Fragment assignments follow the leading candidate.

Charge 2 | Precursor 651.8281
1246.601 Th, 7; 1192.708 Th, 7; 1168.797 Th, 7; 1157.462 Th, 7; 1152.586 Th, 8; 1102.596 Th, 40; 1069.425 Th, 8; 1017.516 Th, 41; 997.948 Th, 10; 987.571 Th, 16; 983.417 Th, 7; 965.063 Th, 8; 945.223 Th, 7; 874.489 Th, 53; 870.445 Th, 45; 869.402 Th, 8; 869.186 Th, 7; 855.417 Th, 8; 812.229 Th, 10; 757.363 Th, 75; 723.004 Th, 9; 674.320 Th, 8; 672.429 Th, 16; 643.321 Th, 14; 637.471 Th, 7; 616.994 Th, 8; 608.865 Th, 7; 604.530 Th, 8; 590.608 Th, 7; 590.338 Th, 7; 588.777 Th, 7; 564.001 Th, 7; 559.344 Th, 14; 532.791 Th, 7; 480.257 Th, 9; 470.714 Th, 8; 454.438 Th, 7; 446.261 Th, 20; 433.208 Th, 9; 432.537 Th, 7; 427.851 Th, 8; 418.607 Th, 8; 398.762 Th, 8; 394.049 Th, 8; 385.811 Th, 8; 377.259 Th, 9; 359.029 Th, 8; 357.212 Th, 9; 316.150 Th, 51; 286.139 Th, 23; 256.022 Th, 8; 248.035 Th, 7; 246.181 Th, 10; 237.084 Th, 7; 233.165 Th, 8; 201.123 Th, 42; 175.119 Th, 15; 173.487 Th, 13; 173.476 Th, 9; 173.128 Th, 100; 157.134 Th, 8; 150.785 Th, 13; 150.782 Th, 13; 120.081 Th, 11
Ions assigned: y1 +R = 175.119, y4 +ASF = 480.257, y5 +Y = 643.321, y6 +N = 757.363, y7 +I = 870.445, y8 +F = 1017.516, b3 +ADV = 286.139, b4 +F = 433.208, Imm-F = 120.081
Matches:
- ADVFINYASFR | very strong, 99%
Modifications: none | Molecular formula: C61H87N15O17 | Precursor mass error: +0.9 ppm | Share of listed intensity explained: 25% | From protein: ATP citrate synthase (CHLRE_02g088600v5, A0A2K3E135) | Observed mass: 1301.642 Da | Order not shown by the fragments: A1-V3, A8-F10

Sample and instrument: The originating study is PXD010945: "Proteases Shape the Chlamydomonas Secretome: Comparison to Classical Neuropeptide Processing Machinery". The sample was taken from Chlamydomonas reinhardtii. Recorded for this sample: material: soluble secretome of mating gametes; extract: SDS-PAGE gel slice, tryptic digest. Digestion enzyme: trypsin. Data acquired on Orbitrap Fusion.